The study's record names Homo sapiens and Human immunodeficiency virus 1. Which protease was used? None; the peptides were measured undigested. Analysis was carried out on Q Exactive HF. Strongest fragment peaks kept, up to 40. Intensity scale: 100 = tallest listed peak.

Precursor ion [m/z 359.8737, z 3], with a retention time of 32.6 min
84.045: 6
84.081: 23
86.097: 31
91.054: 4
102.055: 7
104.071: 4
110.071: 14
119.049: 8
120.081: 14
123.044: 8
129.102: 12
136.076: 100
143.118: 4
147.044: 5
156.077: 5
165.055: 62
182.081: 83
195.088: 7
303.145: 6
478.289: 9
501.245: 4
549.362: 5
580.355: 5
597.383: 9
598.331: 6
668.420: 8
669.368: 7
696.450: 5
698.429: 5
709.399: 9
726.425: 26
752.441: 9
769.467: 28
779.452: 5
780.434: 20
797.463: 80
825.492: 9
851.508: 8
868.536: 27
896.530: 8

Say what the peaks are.
182.081 = y1, 597.383 = b5, 726.425 = b6, 797.463 = b7, 896.530 = b8, 580.355 = b5-NH3, 709.399 = b6-NH3, 779.452 = b7-H2O, 780.434 = b7-NH3, 698.429 = a6, 769.467 = a7, 868.536 = a8, 84.045 = E-H2O immonium, 84.081 = K-NH3 immonium, 86.097 = L/I immonium, 102.055 = E immonium, 136.076 = Y immonium

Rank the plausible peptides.
KARIQEAVY, firm

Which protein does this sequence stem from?
Nuclear pore membrane glycoprotein 210 (NUP210, Q8TEM1, Homo sapiens), residues 219 to 227.